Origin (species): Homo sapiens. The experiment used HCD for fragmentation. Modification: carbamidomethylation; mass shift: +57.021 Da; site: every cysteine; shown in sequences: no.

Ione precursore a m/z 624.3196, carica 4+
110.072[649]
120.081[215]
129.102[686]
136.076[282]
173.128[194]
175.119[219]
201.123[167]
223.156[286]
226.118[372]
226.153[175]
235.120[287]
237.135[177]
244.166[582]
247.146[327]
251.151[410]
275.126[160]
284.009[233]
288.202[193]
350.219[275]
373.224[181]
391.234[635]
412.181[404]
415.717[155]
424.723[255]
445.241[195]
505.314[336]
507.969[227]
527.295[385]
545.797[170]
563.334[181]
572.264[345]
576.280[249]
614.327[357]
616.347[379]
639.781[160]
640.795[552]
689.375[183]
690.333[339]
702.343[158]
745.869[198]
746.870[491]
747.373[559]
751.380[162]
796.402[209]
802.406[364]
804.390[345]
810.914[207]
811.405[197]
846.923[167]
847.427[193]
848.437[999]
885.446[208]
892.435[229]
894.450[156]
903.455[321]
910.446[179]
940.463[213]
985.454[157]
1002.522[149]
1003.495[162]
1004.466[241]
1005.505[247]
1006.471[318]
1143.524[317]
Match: KVYPQADTVIVHHW(+15.99)DIMSNPK [low]; or KVYPQADTVIVHHWDIM(+15.99)SNPK [low]
Observed mass: 2493.249 Da
Ions assigned, taking the likeliest candidate: 110.072 Imm-H, 129.102 y1-18, 136.076 Imm-Y, 173.128 int. TV-28, 201.123 int. TV, 226.118 int. PQ, 226.153 y2-18, 237.135 int. VH, 244.166 y2, 275.126 int. HH, 350.219 int. IVH, 373.224 b3-18, 391.234 b3, 412.181 int. PQAD, 445.241 y4, 572.264 y9(2+), 576.280 y5, 616.347 b5, 640.795 y10(2+), 690.333 y11(2+), 746.870 y12(2+), 747.373 y12(2+) 13C, 796.402 y13(2+), 802.406 b7, 804.390 y7, 846.923 y14(2+), 847.427 y14(2+) 13C, 885.446 b8-18, 894.450 b15-18(2+), 903.455 b8, 1002.522 b9, 1006.471 y8, 1143.524 y9